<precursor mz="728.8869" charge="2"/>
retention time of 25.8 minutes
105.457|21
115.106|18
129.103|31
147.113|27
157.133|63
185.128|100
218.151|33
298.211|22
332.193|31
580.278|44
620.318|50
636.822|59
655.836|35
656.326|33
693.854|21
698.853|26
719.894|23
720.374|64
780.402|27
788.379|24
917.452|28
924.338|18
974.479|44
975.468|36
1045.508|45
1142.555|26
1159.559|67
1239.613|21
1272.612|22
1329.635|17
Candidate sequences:
  ALINAGHRYENAK (very high)
Modifications: none
Precursor error: +0.7 ppm
Matched intensity: 78%
Backbone bonds with an ion: 9 of 12
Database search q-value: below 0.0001
Order not shown by the fragments: A1-L2, R8-E10
Marked peaks: y1 at 147.113 | y2 at 218.151 | y3 at 332.193 | y6 at 780.402 | y7 at 917.452 | y8 at 974.479 | y9 at 1045.508 | y10 at 1159.559 | y10^2+ at 580.278 | y11^2+ at 636.822 | b2 at 185.128 | b3 at 298.211 | b11 at 1239.613 | b11^2+ at 620.318 | b12^2+ at 655.836 | y1-H2O at 129.103 | y10-NH3 at 1142.555 | a2 at 157.133 | p-H2O^2+ at 719.894 | p-NH3^2+ at 720.374

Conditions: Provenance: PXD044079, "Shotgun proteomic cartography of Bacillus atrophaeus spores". Source organism: Bacillus atrophaeus ATCC 9372. Experimental condition: strain: ATCC 9372; material: spores; extract: SDS-PAGE single band, trypsin digest. Peptides were produced with trypsin as the protease. MS instrument: Q Exactive HF.